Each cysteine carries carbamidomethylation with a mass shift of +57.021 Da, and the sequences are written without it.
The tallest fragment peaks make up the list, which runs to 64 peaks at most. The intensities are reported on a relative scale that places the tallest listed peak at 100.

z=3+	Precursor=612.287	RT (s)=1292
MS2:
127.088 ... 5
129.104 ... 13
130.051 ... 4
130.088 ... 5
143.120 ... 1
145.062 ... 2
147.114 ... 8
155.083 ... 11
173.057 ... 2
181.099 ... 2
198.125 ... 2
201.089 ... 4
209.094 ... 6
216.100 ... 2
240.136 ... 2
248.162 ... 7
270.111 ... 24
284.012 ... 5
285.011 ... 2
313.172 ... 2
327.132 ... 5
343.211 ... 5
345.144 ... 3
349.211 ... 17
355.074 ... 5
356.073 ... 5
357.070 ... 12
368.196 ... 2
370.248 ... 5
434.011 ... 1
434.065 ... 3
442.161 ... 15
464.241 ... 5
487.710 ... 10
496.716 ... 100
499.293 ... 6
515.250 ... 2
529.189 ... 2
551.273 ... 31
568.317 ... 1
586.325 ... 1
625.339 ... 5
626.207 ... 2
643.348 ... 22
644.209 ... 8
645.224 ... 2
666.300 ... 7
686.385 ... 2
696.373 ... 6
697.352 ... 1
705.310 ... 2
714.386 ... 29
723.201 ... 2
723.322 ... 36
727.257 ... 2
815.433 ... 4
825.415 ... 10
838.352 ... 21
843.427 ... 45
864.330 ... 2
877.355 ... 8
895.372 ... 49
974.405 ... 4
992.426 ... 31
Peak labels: y1 +K at 147.114; y2 +T at 248.162; y3 +T at 349.211; y4 +D at 464.241; y5 +S at 551.273; y6 +D at 666.300; y7 +G at 723.322; y8 +D at 838.352; y9 +G at 895.372; y10 +P at 992.426; y10²⁺ at 496.716; b4 at 370.248; b5 +E at 499.293; b6 +S at 586.325; b7 +G at 643.348; b8 +A at 714.386; b9 +E at 843.427; y1-H2O at 129.104; y1-NH3 at 130.088; y7-H2O at 705.310; y9-H2O at 877.355; y10-H2O²⁺ at 487.710; b3-NH3 at 240.136; b6-H2O at 568.317; b7-H2O at 625.339; b7-H2O²⁺ at 313.172; b8-H2O at 696.373; b8-NH3 at 697.352; b9-H2O at 825.415; a8 at 686.385; a9 at 815.433; internal PG-CO at 127.088; internal SG at 145.062; internal PG at 155.083; internal GD at 173.057; internal AE at 201.089; internal SGA at 216.100; internal PGD at 270.111; internal PGDG at 327.132; internal ESGA at 345.144; internal PGDGD at 442.161
Proposed peptide: KAGLESGAEPGDGDSDTTK [high]
Mods: none
Chemical formula: C73H119N21O34
Theoretical neutral mass: 1833.8228 Da
Intensity explained: 88%
From protein: H/ACA ribonucleoprotein complex subunit DKC1 (DKC1, O60832)
Organism: Homo sapiens
Neutral mass: 1833.839 Da

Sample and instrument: The sample analysed here came from Homo sapiens. For these spectra the fragmentation method was HCD.